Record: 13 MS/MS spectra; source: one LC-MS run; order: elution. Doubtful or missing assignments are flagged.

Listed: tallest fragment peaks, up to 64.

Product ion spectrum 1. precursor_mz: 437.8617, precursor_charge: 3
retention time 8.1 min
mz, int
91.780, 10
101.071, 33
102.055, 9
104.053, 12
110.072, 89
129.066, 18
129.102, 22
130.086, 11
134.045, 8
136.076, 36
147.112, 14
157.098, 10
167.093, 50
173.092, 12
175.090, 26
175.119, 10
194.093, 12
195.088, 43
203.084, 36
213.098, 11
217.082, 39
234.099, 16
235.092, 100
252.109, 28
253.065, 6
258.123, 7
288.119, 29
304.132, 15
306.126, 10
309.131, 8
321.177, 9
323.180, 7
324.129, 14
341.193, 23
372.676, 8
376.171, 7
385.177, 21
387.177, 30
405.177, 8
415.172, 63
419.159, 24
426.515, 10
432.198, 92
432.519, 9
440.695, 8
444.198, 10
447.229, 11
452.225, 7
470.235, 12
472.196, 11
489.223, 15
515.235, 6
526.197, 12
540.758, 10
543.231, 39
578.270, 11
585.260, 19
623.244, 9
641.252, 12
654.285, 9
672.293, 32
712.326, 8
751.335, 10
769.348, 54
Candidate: HGGYQPSDEH[Carbamidomethyl]K (confidence 75%)
Peak identities: imm(Q) (101.071), imm(E) (102.055), imm(H) (110.072), y1-H2O (129.102), y1-NH3 (130.086), imm(Y) (136.076), y1 (147.112), a2 (167.093), b2 (195.088), b3-H2O (234.099), b3 (252.109), y2-H2O (323.180), internal EH[Carbamidomethyl] (324.129), y2 (341.193), y6-H2O++ (376.171), y6++ (385.177), a4 (387.177), b4 (415.172), y7-NH3++ (440.695), y3-H2O (452.225), y3 (470.235), a5 (515.235), b5 (543.231), y4 (585.260), internal PSDEH[Carbamidomethyl] (623.244), y5-H2O (654.285), y5 (672.293), y6-H2O (751.335), y6 (769.348)

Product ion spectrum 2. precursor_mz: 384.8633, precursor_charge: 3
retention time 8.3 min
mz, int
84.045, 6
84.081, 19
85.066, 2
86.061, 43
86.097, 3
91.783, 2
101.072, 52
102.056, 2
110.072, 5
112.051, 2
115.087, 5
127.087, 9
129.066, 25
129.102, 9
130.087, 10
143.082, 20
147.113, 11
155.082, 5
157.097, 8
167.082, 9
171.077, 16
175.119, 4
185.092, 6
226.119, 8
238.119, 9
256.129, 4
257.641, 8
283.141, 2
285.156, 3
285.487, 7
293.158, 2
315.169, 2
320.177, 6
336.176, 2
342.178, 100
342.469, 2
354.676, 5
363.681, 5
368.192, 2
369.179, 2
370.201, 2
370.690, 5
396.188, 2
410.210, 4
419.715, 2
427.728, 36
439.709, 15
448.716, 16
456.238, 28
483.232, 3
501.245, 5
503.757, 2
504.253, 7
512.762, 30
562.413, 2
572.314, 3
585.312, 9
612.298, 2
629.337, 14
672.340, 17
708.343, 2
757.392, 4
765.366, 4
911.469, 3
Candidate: GAP[Oxidation]GPQGPRGDK (confidence 75%)
Peak identities: imm(Q-NH3) (84.045), imm(K-NH3) (84.081), a2 (101.072), b2 (129.066), y1-H2O (129.102), y1-NH3 (130.087), y1 (147.113), internal GPQ (283.141), y6++ (315.169), y10+++ (342.178), a5 (368.192), y7-NH3++ (370.690), b5 (396.188), y8++ (427.728), y9++ (456.238), y10-H2O++ (503.757), y10-NH3++ (504.253), y10++ (512.762), y5 (572.314), y6 (629.337), y7 (757.392), y9 (911.469)

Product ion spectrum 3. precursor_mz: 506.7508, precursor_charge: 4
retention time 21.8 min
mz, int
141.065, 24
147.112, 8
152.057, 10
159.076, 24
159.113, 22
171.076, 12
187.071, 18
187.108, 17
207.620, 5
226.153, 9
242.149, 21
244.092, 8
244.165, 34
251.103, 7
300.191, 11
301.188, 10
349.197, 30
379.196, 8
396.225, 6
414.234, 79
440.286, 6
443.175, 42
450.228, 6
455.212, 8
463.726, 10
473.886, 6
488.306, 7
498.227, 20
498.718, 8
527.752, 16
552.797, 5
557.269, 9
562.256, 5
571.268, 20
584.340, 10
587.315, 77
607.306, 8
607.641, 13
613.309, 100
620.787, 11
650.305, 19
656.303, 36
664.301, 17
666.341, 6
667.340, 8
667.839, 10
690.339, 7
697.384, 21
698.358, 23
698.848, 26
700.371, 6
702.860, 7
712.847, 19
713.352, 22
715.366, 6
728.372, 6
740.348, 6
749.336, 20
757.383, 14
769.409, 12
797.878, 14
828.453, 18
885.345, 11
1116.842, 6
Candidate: GEP[Oxidation]GARGERGEAGSP[Oxidation]GIP[Oxidation]GPK (confidence 65%)
Peak identities: y1 (147.112), a2 (159.076), b2 (187.071), y4++ (207.620), y2-H2O (226.153), y2 (244.165), y3 (301.188), y7++ (349.197), y4-H2O (396.225), y4 (414.234), b9-NH3++ (455.212), b9++ (463.726), y6 (584.340), y19+++ (613.309), b13++ (620.787), b14++ (664.301), y7 (697.384), b16++ (749.336)

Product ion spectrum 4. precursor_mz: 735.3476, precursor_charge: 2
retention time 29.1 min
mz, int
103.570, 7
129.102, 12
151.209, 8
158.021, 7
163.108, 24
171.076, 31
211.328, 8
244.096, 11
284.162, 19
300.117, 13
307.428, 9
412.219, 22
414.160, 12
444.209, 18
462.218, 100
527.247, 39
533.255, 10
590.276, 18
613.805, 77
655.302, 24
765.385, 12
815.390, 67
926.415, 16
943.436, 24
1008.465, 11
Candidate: AGDP[Oxidation]GLQGP[Oxidation]AGAP[Oxidation]GEK (confidence 40%)
Peak identities: y1-H2O (129.102), internal P[Oxidation]G (171.076), b3 (244.096), internal P[Oxidation]GL (284.162), internal P[Oxidation]GE (300.117), internal P[Oxidation]GLQ (412.219), b5 (414.160), b6 (527.247), y13++ (613.805), b7 (655.302), y9 (815.390), y10-NH3 (926.415), y10 (943.436)

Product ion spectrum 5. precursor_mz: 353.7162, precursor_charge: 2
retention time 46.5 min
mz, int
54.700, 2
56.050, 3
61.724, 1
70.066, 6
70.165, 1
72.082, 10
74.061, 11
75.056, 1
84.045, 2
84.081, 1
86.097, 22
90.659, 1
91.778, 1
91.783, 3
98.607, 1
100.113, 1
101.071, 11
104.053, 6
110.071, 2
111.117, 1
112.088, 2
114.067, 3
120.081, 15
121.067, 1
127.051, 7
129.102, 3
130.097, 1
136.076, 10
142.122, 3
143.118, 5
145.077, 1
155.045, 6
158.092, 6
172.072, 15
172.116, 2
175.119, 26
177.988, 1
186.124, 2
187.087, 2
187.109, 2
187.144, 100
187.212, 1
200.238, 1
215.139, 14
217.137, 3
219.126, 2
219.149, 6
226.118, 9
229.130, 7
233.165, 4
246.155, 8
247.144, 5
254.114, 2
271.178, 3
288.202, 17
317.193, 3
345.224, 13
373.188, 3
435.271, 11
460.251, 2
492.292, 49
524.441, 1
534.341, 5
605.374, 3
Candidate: no peptide assigned

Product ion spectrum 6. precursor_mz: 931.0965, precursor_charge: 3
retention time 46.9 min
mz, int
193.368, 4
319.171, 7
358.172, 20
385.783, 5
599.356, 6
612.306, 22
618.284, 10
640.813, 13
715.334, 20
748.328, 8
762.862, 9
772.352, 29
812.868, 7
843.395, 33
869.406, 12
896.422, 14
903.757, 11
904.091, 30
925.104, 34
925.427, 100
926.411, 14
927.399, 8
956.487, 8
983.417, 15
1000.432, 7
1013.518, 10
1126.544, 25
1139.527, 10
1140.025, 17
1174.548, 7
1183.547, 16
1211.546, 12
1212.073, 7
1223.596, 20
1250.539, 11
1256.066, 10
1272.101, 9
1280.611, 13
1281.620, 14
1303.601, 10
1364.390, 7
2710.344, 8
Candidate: QGPSGSSGERGPP[Oxidation]GP[Oxidation]MGPP[Oxidation]GLAGPP[Oxidation]GESGR (confidence 40%) or QGPSGSSGERGPP[Oxidation]GPM[Oxidation]GPP[Oxidation]GLAGPP[Oxidation]GESGR (confidence 30%)
Localization is not certain.
Peak identities (best match): y3 (319.171), y7++ (358.172), y13++ (612.306), y6 (618.284), y14++ (640.813), y7 (715.334), y16++ (762.862), y8 (772.352), y9 (843.395), y19++ (896.422), prec-H2O+++ (925.104), prec-NH3+++ (925.427), b10-NH3 (926.411), y10 (956.487), b11-NH3 (983.417), b11 (1000.432), y11 (1013.518), y12 (1126.544), y24++ (1139.527), y24++ isotope (1140.025), y25-NH3++ (1174.548), y26++ (1211.546), y13 (1223.596), b14-NH3 (1250.539), y14 (1280.611), y14 isotope (1281.620), y28++ (1303.601)

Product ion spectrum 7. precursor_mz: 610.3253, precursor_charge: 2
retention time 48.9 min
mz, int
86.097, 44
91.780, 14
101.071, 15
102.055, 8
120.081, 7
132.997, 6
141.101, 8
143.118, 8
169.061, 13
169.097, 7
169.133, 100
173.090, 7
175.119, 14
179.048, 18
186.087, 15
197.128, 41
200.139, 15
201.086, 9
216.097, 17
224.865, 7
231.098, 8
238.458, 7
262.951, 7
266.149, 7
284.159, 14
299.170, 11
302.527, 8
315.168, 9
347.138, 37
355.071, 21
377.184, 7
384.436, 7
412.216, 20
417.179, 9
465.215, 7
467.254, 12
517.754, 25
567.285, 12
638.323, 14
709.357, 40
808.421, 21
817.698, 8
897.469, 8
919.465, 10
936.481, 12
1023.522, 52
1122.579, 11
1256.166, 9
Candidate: PVSQVASAGTFR (confidence 99%)
Peak identities: imm(Q) (101.071), imm(F) (120.081), a2 (169.133), y1 (175.119), b2 (197.128), internal SQ (216.097), b3-H2O (266.149), b3 (284.159), internal QVA (299.170), b4 (412.216), y6 (638.323), y7 (709.357), y8 (808.421), y9-NH3 (919.465), y9 (936.481), y10 (1023.522), y11 (1122.579)

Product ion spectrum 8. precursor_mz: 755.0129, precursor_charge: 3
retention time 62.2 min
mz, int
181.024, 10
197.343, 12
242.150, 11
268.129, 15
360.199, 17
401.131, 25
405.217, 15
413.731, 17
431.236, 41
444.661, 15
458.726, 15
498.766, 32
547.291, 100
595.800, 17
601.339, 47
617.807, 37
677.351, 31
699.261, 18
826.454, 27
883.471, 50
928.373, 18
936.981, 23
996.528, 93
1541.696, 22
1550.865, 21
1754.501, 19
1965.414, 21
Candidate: GEP[Oxidation]GDDGPSGLDGPP[Oxidation]GPQGLAGQR (confidence 30%)
Peak identities: internal GLA (242.150), internal GPP[Oxidation] (268.129), y3 (360.199), internal P[Oxidation]GDD (401.131), y8-NH3++ (405.217), y8++ (413.731), y4 (431.236), y10++ (498.766), y11++ (547.291), y6 (601.339), y8 (826.454), y9 (883.471), y10 (996.528)

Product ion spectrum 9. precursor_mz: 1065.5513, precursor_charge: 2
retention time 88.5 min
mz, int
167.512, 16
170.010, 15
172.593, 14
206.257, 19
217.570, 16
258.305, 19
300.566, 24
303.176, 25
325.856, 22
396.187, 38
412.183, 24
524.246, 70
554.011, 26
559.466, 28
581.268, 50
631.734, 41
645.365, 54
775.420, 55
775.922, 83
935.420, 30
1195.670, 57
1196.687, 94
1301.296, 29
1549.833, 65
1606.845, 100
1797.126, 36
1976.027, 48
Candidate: GPP[Oxidation]GAQGPP[Oxidation]GSP[Oxidation]GPLGIAGLTGAR (confidence 35%)
Peak identities: y3 (303.176), b5 (396.187), b6 (524.246), b7 (581.268), y7 (645.365), y17++ (775.420), y17++ isotope (775.922), b11 (935.420), y13 (1195.670), y17 (1549.833), y18 (1606.845), y22 (1976.027)

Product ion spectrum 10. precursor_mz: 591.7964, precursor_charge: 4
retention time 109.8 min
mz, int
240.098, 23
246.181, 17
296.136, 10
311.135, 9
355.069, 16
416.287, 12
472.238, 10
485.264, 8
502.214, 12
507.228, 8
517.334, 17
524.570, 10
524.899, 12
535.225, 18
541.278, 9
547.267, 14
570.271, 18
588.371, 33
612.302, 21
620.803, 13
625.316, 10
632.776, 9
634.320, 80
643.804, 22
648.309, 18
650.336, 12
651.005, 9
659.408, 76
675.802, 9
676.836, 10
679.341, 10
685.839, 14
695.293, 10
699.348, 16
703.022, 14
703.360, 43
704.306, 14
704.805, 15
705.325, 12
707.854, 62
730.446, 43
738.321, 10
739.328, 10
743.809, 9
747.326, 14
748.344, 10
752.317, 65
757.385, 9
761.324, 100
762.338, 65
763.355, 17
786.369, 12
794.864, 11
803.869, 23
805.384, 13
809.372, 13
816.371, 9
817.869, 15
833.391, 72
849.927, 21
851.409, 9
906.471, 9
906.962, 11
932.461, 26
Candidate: no peptide assigned

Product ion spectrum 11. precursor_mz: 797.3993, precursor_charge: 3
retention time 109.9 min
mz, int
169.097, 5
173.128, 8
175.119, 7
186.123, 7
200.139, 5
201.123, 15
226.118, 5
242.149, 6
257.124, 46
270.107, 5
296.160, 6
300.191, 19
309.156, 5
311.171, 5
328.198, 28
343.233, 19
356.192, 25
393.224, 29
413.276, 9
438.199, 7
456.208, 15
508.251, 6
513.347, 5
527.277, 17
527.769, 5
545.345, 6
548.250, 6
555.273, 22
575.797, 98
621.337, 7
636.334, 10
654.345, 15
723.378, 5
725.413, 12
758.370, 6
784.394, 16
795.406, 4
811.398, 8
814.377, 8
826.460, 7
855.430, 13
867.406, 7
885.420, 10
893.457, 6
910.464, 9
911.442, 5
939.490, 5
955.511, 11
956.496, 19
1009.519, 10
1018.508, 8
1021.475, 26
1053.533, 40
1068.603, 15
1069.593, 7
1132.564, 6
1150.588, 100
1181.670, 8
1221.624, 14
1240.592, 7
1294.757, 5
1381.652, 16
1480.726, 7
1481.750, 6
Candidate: AANVPAGTEVVC[Carbamidomethyl]APPTAYIDFAR (confidence 99%)
Peak identities: internal PA (169.097), y1 (175.119), internal PAG (226.118), b3 (257.124), internal PPT (296.160), y5++ (311.171), a4 (328.198), b4 (356.192), y3 (393.224), internal PAGTE (456.208), y4 (508.251), y9++ (527.277), internal PAGTEV (555.273), y10++ (575.797), y5 (621.337), y6 (784.394), b9 (811.398), y7 (855.430), b10 (910.464), b11 (1009.519), y9 (1053.533), y10-H2O (1132.564), y10 (1150.588), y11 (1221.624), b13 (1240.592), y12 (1381.652), y13 (1480.726)

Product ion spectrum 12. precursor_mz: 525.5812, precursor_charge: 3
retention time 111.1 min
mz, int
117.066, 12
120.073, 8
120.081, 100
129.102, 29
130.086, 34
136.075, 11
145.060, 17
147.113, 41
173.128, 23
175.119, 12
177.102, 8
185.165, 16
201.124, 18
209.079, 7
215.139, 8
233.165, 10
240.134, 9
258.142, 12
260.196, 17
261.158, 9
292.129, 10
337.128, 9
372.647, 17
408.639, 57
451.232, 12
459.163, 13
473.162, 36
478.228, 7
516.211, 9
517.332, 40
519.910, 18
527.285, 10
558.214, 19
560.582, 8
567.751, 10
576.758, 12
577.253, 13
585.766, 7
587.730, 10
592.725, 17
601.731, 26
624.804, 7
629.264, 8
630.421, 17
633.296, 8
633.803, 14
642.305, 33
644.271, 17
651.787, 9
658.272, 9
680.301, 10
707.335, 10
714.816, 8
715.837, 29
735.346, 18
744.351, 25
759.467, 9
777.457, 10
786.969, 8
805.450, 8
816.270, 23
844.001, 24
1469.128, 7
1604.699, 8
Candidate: SGFIEEDELGSILK with a calcium ion in place of two protons (+37.947 Da); the site is not settled (confidence 90%)
Peak identities: a2 (117.066), imm(F) (120.081), y1-H2O (129.102), y1-NH3 (130.086), b2 (145.060), y1 (147.113), internal SI-CO (173.128), internal SI (201.124), internal FI-CO (233.165), internal LGS-H2O (240.134), internal LGS (258.142), y2 (260.196), internal FI (261.158), b3 (292.129), y5 (517.332), prec-NH3+++ (519.910), y10-H2O++ (576.758), y10-NH3++ (577.253), y10++ (585.766), y6 (630.421), y11-H2O++ (633.296), y11++ (642.305), y12-NH3++ (707.335), y12++ (715.837), y13-H2O++ (735.346), y13++ (744.351), y7 (759.467), b7 (816.270)

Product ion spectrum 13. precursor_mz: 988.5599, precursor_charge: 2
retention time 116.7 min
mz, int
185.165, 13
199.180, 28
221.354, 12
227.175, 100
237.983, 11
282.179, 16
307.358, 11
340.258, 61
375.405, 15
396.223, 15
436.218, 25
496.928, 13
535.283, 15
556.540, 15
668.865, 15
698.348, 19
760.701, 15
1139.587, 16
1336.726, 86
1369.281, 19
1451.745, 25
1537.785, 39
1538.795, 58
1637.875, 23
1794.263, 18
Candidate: LLIVSNPVDILTYVAW[Dioxidation]K (confidence 40%)
Peak identities: a2 (199.180), b2 (227.175), b3 (340.258), y3 (436.218), y4 (535.283), y11++ (668.865), y5 (698.348), y13 (1537.785), y13 isotope (1538.795)

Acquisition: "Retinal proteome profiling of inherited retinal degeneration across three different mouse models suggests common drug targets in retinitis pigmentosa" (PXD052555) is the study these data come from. Derived from Mus musculus. Frozen retinas ground in liquid nitrogen, lysed in SDC buffer, reduced with TCEP, alkylated with chloroacetamide, digested with Lys-C and trypsin, desalted on C18; label-free DDA LC-MS/MS on Q Exactive, MaxQuant/MaxLFQ quantification. Experimental condition: material: retina; genotype: Pde6b rd10 homozygous; health: retinitis pigmentosa model; time: postnatal day 38; setting: dark rearing to postnatal day 28, then cyclic light rearing for 9 days; sex: female. The protein sample was treated with trypsin for digestion. The instrument in this experiment was Q Exactive; ions were fragmented by HCD.